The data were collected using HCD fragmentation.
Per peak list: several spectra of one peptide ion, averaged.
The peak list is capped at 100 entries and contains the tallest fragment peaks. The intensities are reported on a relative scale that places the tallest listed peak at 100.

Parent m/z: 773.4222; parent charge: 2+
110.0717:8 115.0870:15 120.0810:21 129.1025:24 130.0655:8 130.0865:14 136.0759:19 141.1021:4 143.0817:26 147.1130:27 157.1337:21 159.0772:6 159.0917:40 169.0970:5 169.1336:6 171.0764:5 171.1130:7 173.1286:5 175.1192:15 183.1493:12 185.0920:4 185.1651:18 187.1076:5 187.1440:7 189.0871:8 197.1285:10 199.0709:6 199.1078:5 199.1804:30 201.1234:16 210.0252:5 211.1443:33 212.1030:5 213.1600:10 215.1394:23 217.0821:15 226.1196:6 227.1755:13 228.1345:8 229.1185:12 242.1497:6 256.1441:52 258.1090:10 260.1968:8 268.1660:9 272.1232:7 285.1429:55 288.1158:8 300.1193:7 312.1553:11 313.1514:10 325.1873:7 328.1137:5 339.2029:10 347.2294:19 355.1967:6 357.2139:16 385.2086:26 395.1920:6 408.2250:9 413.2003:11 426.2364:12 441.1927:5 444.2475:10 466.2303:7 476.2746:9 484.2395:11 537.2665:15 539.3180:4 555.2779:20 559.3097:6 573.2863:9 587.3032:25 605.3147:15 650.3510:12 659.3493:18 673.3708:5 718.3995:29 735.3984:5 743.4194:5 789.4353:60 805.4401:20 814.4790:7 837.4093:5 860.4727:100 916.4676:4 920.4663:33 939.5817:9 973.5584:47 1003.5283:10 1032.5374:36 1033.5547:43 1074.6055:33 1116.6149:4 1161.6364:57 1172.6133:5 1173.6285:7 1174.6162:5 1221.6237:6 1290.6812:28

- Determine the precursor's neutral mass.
  1544.830 Da, i.e. (m/z − 1.00728) × 2.

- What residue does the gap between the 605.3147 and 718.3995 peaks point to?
  The separation is 113.0848, consistent with leucine or isoleucine (L/I) at residue mass 113.0841.

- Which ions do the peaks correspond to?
  y1 at 147.1130, y2 at 260.1968, y3 at 347.2294, y4 at 476.2746, y5 at 605.3147, y6 at 718.3995, y7 at 789.4353, y8 at 860.4727, y9 at 973.5584, y10 at 1074.6055, y11 at 1161.6364, y12 at 1290.6812, b2 at 143.0817, b4 at 385.2086, b6 at 573.2863, y1-H2O at 129.1025, y1-NH3 at 130.0865, y5-H2O at 587.3032, b6-H2O at 555.2779, a2 at 115.0870, a4 at 357.2139

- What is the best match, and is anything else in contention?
  AALESTLAAIT[Formyl]ESLK
Confidence: high, 95%
Next best: -

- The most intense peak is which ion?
  The peak at m/z 860.4727 comes from y8, that is, the last 8 residues (AAITESLK), charge 1+.

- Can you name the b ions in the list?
  b2, b4 and b6.

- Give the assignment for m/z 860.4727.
  mz=860.4727; ion=y8; description=the last 8 residues (AAITESLK), charge 1+

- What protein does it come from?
  DNA-binding protein HU-alpha (hupA, P0ACF0), residues 23 to 37.